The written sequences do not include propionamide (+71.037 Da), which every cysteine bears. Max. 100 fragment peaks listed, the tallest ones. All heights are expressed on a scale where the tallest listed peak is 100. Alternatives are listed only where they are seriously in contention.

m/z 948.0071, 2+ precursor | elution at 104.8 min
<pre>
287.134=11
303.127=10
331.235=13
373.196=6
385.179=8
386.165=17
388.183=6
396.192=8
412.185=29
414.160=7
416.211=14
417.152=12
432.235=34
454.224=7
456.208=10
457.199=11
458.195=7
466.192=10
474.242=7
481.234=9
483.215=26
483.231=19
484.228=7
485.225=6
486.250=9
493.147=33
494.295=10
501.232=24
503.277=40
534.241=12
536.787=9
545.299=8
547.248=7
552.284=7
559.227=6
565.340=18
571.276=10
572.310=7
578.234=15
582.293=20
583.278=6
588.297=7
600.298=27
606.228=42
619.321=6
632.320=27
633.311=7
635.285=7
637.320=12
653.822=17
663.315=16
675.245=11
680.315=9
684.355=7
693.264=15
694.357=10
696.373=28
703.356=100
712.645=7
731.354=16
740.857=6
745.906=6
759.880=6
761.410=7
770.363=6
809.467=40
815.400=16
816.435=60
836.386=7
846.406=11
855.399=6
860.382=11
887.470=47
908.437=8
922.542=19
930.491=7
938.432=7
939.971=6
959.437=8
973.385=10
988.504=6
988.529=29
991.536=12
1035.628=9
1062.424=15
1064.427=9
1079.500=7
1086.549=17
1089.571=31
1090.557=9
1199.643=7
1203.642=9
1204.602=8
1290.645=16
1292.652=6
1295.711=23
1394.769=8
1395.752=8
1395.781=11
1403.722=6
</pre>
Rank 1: DVNTAVMELLIMAYALK (almost certain, 99%)
PTMs: none; Error: +2.8 ppm; Intensity explained: 25%; Backbone bonds with an ion: 9 of 16
Marked peaks: 287.134: internal-NTA; 331.235: y3; 412.185: b4-H2O; 483.215: b5-H2O; 494.295: y4; 501.232: b5; 565.340: y5; 582.293: b6-H2O; 583.278: b6-NH3; 600.298: b6; 696.373: y6; 809.467: y7; 860.382: b8; 922.542: y8; 1035.628: y9; 1086.549: b10; 1199.643: b11; 1295.711: y11; 1394.769: y12; 1395.781: y12 13C

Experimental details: The sample was sourced from Homo sapiens. The sample: material: cerebral cortex; clinical group: Alzheimer disease; extract: sarkosyl-insoluble fraction. The proteins had been digested by trypsin. Instrument | timsTOF Pro.